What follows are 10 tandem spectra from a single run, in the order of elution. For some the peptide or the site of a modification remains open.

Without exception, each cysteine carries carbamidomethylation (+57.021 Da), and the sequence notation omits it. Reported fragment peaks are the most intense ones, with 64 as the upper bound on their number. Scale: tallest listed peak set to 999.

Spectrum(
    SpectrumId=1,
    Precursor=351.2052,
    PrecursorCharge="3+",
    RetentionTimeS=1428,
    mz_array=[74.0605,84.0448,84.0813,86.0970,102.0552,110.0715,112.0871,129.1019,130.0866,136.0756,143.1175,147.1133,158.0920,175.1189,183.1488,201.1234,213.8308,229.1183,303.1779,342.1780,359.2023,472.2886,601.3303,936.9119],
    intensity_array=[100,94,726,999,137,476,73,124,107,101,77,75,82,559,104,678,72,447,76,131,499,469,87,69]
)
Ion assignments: -
Proposed peptide: unassigned

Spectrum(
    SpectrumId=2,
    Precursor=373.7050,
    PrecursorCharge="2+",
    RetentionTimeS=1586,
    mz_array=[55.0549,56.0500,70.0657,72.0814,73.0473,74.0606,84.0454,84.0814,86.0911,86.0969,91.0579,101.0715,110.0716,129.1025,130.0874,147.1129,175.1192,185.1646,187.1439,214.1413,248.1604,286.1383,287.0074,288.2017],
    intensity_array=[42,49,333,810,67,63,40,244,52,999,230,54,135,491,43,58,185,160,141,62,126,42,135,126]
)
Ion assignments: -
Proposed peptide: not identified

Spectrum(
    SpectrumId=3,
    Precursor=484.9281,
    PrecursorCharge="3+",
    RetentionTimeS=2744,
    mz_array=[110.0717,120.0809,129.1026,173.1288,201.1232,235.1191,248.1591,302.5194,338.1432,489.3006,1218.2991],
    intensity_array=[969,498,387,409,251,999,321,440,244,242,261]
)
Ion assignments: 110.0717 [imm. H]; 129.1026 [y1-H2O]; 201.1232 [a2]; 248.1591 [y2]; 489.3006 [y4]
Proposed peptide: IDPHSTEALIQTK
Certainty: 60%
Other candidates: other (40%)

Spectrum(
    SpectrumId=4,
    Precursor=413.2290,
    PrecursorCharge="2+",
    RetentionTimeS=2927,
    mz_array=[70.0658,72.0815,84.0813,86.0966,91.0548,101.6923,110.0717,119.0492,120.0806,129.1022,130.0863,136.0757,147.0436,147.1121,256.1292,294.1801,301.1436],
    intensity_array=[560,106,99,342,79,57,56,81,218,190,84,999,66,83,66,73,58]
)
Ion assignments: -
Proposed peptide: none found

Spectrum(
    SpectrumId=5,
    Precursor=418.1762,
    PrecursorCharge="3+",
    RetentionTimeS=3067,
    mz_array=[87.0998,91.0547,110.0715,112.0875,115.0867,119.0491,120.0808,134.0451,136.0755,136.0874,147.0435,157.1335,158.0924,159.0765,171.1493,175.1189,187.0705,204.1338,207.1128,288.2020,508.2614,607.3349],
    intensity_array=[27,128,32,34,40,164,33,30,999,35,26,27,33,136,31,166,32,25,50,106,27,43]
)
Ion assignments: -
Proposed peptide: none found

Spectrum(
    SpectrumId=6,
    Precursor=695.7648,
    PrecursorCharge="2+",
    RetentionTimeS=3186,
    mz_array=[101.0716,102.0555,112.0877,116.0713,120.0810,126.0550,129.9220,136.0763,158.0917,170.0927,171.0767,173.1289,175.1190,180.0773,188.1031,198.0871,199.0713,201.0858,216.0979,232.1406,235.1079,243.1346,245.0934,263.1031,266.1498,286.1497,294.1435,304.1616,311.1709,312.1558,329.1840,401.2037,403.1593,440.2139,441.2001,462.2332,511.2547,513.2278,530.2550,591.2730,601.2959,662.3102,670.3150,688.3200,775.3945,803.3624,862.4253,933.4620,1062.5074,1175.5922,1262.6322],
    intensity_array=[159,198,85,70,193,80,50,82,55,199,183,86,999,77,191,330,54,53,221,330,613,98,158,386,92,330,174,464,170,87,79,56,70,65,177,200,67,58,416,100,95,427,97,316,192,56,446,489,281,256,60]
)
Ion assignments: -
Proposed peptide: no reliable match
Seems to contain ions of: QSLEASLAETEGR, charge 2, m/z 695.84; its peaks: 175.1190 [y1]; 216.0979 [b2]; 232.1406 [y2]; 329.1840 [b3]; 462.2332 [y4]; 591.2730 [y5]; 662.3102 [y6]; 775.3945 [y7]; 862.4253 [y8]; 933.4620 [y9]; 1062.5074 [y10]; 1175.5922 [y11]

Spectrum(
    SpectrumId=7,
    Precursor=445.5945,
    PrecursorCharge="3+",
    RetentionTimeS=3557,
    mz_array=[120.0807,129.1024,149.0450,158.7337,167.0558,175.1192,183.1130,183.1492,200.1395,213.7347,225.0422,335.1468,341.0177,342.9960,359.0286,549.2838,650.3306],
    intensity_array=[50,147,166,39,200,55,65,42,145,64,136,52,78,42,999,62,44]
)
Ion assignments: 120.0807 [imm. F]; 175.1192 [y1]; 335.1468 [y2]; 549.2838 [y4]; 650.3306 [y5]
Proposed peptide: KVFVPLTTLCR picked at isotope +1
Certainty: 90%
Explained intensity: 11% | Bond coverage: 4 of 10 | Order taken from the database: K1-L6, T8-L9

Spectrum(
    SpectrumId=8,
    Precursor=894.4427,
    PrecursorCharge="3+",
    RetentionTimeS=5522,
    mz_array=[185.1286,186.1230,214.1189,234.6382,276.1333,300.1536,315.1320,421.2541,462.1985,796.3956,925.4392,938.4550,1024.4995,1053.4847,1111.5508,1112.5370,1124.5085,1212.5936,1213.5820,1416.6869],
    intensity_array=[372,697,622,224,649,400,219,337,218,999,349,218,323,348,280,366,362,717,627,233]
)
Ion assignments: -
Proposed peptide: no confident match
Seems to contain ions of: IADAGFTSVEPYDFVR, charge 2, m/z 893.94; its peaks: 185.1286 [b2]; 300.1536 [b3]; 421.2541 [y3]; 796.3956 [y6]; 925.4392 [y7]; 1212.5936 [y10]; 1416.6869 [y12]

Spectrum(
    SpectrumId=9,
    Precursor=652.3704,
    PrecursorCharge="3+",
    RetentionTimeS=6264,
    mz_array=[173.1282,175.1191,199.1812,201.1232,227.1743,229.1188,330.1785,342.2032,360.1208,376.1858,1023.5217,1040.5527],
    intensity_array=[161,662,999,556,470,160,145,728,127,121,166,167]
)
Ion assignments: 173.1282 [internal-SI-CO]; 175.1191 [y1]; 199.1812 [a2]; 201.1232 [internal-SI]; 227.1743 [b2]; 229.1188 [internal-LD]; 342.2032 [b3]; 376.1858 [internal-DLF]; 1023.5217 [y9-NH3]; 1040.5527 [y9]
Proposed peptide: LLDLFSILPSEERAPVR
Certainty: 85%
Other candidates: other (15%)
Error: +0.3 ppm | Explained intensity: 94% | Bond coverage: 4 of 16 | Order taken from the database: L4-L8, P9-V16

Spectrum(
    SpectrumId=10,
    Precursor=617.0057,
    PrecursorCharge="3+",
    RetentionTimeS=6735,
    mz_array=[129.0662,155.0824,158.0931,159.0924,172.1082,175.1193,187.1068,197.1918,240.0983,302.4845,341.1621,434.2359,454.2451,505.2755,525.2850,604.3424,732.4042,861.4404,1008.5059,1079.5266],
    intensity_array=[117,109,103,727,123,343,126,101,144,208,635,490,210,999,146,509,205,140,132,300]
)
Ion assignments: -
Proposed peptide: not identified

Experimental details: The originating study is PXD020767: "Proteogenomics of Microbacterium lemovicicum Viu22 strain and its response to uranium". The sample was prepared from Microbacterium sp. LEw-1055. The sample: strain: Viu22. Proteins were proteolysed with trypsin. Spectrometer: Q Exactive HF.